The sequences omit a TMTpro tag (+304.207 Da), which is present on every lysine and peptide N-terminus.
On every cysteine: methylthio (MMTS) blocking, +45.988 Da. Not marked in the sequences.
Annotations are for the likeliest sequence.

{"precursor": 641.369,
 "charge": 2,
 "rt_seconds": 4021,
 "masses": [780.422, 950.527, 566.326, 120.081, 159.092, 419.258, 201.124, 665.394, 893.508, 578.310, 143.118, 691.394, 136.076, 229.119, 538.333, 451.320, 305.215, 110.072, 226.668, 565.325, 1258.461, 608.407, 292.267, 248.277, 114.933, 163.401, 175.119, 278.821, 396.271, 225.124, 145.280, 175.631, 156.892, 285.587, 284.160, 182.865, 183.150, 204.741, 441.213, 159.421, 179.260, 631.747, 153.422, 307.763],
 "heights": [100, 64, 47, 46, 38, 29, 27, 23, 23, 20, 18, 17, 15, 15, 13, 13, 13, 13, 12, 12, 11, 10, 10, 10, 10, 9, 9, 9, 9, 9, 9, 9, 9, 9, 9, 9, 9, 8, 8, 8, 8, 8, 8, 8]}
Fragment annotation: 120.08 -> immonium F | 201.12 -> y2-H2O | 229.12 -> int. DI | 305.22 -> cleaved tag | 419.26 -> b1 | 538.33 -> a2 | 566.33 -> b2 | 665.39 -> b3 | 780.42 -> b4 | 893.51 -> b5 | 950.53 -> b6
Interpretation: NFVDIGIVT (98%)
Modifications: only the fixed ones | Molecular formula: C53[13C]7H97N11[15N]2O17 | Calculated mass: 1280.7301 Da | Backbone bonds with an ion: 6 of 8 | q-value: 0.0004 | From protein: Eukaryotic translation initiation factor 5B (EIF5B, O60841) | Protein positions: 1131-1139 | Precursor neutral mass: 1280.723 Da | Termini: one end was not made by the enzyme | Order not fixed by the main ion series: I7-T9

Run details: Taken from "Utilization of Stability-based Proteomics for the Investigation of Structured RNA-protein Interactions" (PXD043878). Sample organism: Homo sapiens. Sample details: strain: LNCaP; material: nuclear lysate. Enzyme: trypsin. The instrument in this experiment was Orbitrap Exploris 480; ions were fragmented by HCD.